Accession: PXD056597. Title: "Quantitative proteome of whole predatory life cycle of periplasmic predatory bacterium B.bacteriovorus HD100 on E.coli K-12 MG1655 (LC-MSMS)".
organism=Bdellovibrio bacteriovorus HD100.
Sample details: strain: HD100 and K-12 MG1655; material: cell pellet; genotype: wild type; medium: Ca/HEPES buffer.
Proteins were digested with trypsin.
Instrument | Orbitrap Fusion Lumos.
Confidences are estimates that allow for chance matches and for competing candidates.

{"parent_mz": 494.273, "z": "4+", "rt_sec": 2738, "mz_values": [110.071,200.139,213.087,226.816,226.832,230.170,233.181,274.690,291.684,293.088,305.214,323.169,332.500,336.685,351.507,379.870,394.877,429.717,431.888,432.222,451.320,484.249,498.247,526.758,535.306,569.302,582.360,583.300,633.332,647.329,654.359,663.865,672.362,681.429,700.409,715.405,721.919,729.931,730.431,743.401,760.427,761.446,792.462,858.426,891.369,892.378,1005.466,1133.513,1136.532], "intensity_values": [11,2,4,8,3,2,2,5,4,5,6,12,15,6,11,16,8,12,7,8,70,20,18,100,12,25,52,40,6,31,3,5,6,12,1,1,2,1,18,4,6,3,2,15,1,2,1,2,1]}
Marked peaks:
* 110.071 = H immonium
* 291.684 = y2++
* 305.214 = cleaved tag
* 332.500 = b6+++
* 336.685 = b3++
* 351.507 = b7+++
* 429.717 = b5++
* 431.888 = b9+++
* 432.222 = b9+++ M+1
* 451.320 = y1
* 498.247 = b6++
* 526.758 = b7++
* 535.306 = b2
* 582.360 = y2
* 583.300 = b8++
* 647.329 = b9++
* 654.359 = b3-H2O
* 672.362 = b3
* 681.429 = y3
* 715.405 = a4
* 743.401 = b4
* 792.462 = y4-NH3
* 858.426 = b5
Proposed peptide: [+304.2071]-TEHADHGLQVMK[+304.2071] (near certain)
PTMs: a TMTpro tag on the N-terminus and a TMTpro tag on K12
Chemical formula: C73[13C]14H142N20[15N]4O25S
Theoretical neutral mass: 1973.0650 Da
Backbone bonds with an ion: 10 of 11
Protein: Poly A polymerase (Bd1820, Q6MM27)
Species: Bdellovibrio bacteriovorus
Precursor neutral mass: 1973.063 Da
Order not fixed by the main ion series: T1-E2